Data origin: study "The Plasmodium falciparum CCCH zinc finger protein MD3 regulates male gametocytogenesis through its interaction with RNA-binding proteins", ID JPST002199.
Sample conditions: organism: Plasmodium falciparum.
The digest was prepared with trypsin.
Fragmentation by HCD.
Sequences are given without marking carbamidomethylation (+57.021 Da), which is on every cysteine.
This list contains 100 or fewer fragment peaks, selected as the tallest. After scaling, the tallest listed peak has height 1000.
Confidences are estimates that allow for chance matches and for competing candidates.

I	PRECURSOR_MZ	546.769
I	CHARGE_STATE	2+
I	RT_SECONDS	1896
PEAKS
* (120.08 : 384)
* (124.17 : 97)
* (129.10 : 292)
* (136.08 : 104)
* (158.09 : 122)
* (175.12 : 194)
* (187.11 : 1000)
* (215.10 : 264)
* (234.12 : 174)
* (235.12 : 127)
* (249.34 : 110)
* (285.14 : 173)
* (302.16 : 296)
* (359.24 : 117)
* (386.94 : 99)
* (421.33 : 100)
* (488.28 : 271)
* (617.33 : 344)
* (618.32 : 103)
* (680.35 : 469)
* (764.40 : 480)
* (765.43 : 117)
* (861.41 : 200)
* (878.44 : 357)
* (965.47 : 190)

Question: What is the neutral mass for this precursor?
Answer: In daltons, 1091.523, from (m/z − 1.00728) × 2.

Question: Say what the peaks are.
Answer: a(2) 187.11, y(6) 764.40, immonium F 120.08, y(7) 878.44, y(5) 617.33, y(4) 488.28, b(2) 215.10, y(7)-NH3 861.41, y(1) 175.12, y(1)-NH3 158.09, y(3) 359.24

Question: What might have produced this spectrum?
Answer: DVNFEELAR, 99%

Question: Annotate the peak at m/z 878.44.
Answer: The peak at m/z 878.44 is the ion y(7), which here means the last 7 residues (NFEELAR), charge 1+.

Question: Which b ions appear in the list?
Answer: b2.

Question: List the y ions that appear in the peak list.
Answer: y1, y3, y4, y5, y6 and y7.